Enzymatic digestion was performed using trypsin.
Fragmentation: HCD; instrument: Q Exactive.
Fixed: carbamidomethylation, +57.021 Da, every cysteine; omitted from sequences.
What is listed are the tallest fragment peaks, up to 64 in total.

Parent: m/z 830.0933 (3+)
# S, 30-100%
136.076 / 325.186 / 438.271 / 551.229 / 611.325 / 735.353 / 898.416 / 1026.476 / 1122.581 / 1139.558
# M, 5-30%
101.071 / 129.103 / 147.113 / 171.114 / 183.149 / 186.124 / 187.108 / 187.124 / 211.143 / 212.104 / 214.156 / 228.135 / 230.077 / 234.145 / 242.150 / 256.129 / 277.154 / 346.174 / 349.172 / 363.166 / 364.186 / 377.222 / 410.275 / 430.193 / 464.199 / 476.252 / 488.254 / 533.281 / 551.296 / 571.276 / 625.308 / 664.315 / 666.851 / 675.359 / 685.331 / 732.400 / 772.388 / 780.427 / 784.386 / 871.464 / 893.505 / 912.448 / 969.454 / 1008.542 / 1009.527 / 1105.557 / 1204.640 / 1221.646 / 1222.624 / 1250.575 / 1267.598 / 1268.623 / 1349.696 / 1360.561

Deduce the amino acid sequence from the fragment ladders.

Precursor: m/z 830.0933; charge: 3+; neutral mass: 2487.258 Da.

We read the y series from the C-terminus, starting from water plus a proton (19.018):
y1 147.113: +128.095 = K
y2 234.145: +87.032 = S
y3 349.172: +115.027 = D
y4 464.199: +115.027 = D
y5 551.229: +87.030 = S
y6 664.315: +113.086 = L/I
y7 735.353: +71.038 = A
y8 898.416: +163.063 = Y
y9 969.454: +71.038 = A
y10 1026.476: +57.022 = G
y11 1139.558: +113.082 = L/I
What is left from the last y ion to MH+: 1348.71 = a gap, left open

Reading the b ions from the N-terminus, with a proton (1.007) as the start:
b2 211.143: +210.136 = a gap that could be L/I + P
b3 325.186: +114.043 = N
b4 438.271: +113.085 = L/I
b? 780.427: +342.156 = a gap, left open
b? 893.505: +113.078 = L/I
b? 1008.542: +115.037 = D
b? 1122.581: +114.039 = N
b? 1221.646: +99.065 = V
b? 1349.696: +128.050 = Q

Sequence with mass gaps: <210.136>NL<342.156>LDNVQLGAYALSDDSK. L is written for L/I.

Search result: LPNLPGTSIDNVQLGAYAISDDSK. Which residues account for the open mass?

210.136: LP, 210.137 by calculation
342.156: PGTS, 342.154 by calculation
Peptide mass: 2487.249 Da (calculated).

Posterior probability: 0.98
Peak annotations: y1+ (147.113); y2+ (234.145); y3+ (349.172); y4+ (464.199); y5+ (551.229); y6+ (664.315); y7+ (735.353); y8+ (898.416); y9+ (969.454); y10+ (1026.476); y11+ (1139.558); b2+ (211.143); b3+ (325.186); b4+ (438.271); b8+ (780.427); b9+ (893.505); b10+ (1008.542); b11+ (1122.581); b12+ (1221.646); b13+ (1349.696); y1-H2O+ (129.103); y12-H2O++ (625.308); b11-NH3+ (1105.557); a2+ (183.149); a4+ (410.275); int(LG) (171.114); int(PN) (212.104); int(QL-CO) (214.156); int(NL) (228.135); int(DN) (230.077); int(QL) (242.150); int(PGT) (256.129); int(GAYA) (363.166); int(SIDN) (430.193); int(PGTSID) (571.276); immonium Q (101.071); immonium Y (136.076)